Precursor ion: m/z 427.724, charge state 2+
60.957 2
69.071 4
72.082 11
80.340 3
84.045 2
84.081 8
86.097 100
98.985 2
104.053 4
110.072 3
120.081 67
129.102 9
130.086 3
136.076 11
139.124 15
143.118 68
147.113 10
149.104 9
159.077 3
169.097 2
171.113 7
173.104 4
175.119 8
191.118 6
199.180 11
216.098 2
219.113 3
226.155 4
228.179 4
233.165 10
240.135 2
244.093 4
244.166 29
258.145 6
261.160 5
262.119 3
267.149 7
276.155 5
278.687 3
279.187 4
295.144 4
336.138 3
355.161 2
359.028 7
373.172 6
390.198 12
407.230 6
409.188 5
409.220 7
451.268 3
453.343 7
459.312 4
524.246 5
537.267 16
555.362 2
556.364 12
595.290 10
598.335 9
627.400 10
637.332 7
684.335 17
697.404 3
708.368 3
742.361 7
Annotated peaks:
m/z 147.113: y1 +K
m/z 276.155: y2 +E
m/z 390.198: y3 +N
m/z 537.267: y4 +F
m/z 684.335: y5 +F
m/z 171.113: b2 +GI
m/z 129.102: y1-H2O
m/z 130.086: y1-NH3
m/z 258.145: y2-H2O
m/z 373.172: y3-NH3
m/z 143.118: a2
m/z 216.098: int NE-CO
m/z 233.165: int IF-CO
m/z 244.093: int NE
m/z 261.160: int IF
m/z 262.119: int FN
m/z 267.149: int FF-CO
m/z 295.144: int FF
m/z 409.188: int FFN
m/z 84.045: immonium E-H2O
m/z 84.081: immonium K-NH3
m/z 86.097: immonium L/I
m/z 120.081: immonium F
Top hit: GIFFNEK (near certain, 99%)
Mods: none | Monoisotopic mass: 853.4334 Da | Observed mass: 853.433 Da | Stretches of unproven order: G1-I2

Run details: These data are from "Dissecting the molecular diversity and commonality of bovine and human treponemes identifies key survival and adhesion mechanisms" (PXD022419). The sample: organism: Treponema phagedenis; material: cell pellet. Proteins were subjected to digestion with trypsin. These spectra were measured on Q Exactive.